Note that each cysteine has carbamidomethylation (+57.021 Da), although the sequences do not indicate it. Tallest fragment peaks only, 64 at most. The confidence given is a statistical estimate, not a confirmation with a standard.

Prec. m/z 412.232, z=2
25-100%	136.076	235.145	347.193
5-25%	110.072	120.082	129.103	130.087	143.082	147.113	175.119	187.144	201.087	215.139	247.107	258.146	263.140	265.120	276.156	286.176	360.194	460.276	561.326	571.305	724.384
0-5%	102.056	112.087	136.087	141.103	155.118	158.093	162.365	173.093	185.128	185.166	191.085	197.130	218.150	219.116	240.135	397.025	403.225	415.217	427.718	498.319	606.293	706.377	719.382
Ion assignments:
147.113 → y1+
276.156 → y2+
347.193 → y3+
460.276 → y4+
561.326 → y5+
724.384 → y6+
263.140 → b2+
129.103 → y1-H2O+
130.087 → y1-NH3+
258.146 → y2-H2O+
706.377 → y6-H2O+
235.145 → a2+
403.225 → p-H2O++
173.093 → internal AE-CO
185.128 → internal IA
187.144 → internal TI-CO
197.130 → internal TI-H2O
201.087 → internal AE
215.139 → internal TI
247.107 → internal YT-H2O
265.120 → internal YT
286.176 → internal TIA
415.217 → internal TIAE
102.056 → Imm-E
136.076 → Imm-Y
Candidate sequences:
#1 VYTIAEK (almost certain, 99%)
Share of listed intensity explained: 81%
Cleavages seen: 6 of 6
Protein: BTB domain-containing protein (NCU08550, U9W5H2)
Stretches of unproven order: none

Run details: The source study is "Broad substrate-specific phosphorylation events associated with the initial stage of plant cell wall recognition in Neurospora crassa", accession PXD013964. Source species: Neurospora crassa. Conditions of this sample: strain: FGSC 2489; genotype: wild type; medium: Vogel's salts, pre-grown on 2% sucrose; treatment: D-xylose; dose: 2 mM; time: 2 minute. Peptides were produced with trypsin as the protease. Measured on Q Exactive.